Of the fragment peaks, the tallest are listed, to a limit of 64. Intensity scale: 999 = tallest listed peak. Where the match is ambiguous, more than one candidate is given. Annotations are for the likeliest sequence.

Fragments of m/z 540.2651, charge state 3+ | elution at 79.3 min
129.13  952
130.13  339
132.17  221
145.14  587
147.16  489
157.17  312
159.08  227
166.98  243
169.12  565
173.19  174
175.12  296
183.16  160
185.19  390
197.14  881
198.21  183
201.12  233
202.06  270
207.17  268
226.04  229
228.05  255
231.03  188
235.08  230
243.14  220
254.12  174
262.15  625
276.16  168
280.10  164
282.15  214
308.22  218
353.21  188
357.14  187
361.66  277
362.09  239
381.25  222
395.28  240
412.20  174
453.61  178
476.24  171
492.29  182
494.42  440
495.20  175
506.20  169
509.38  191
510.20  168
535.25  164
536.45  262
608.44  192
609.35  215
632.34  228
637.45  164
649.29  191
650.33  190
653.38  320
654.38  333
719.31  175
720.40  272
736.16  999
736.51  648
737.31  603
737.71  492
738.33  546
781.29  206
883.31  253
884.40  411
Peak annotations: 147.16 -> y1 | 262.15 -> y2 | 535.25 -> y4 | 649.29 -> y5 | 506.20 -> y8++ | 197.14 -> b2 | 381.25 -> b4 | 494.42 -> b5 | 608.44 -> b6 | 129.13 -> y1-H2O | 632.34 -> y5-NH3 | 276.16 -> b3-H2O | 476.24 -> b5-H2O | 169.12 -> a2 | 719.31 -> y6-NH3 or b7-NH3 | 736.51 -> y6 or b7 | 883.31 -> y7 or b8
Best candidate: VPPSINQFSNC[Carbamidomethyl]LDK
ID confidence: 0.99
Other possibilities: none close
Modifications: carbamidomethylation on C11; Elemental formula: C70H111N19O23S; Backbone bonds with an ion: 8 of 13; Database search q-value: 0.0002; Protein: 60S ribosomal protein L7a (AB1Y20_004130, A0AB34J8A0); Neutral mass: 1617.773 Da; Residues the ladder does not order: V1-P2, P3-S4, Q7-S9, C11-L12

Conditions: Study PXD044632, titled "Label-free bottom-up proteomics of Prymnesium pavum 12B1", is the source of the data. Origin (species): Prymnesium parvum. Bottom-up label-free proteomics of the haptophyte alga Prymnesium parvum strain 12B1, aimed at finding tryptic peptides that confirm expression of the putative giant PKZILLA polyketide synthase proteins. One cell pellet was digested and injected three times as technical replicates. Lyophilized cells lysed in urea/SDS buffer, sonicated, reduced (DTT), alkylated (IAA), trypsin digested; nanoLC C18 (150 mm) 183-min gradient, Orbitrap Fusion positive mode, data-dependent HCD with ion-trap MS2. Recorded for this sample: strain: 12B1; material: lyophilized cell pellet; extract: tryptic peptides (urea/SDS lysate). Protein digestion was performed with trypsin. Data were collected with HCD fragmentation on Orbitrap Fusion. Fragments were measured at unit resolution, so match them within 0.5 m/z.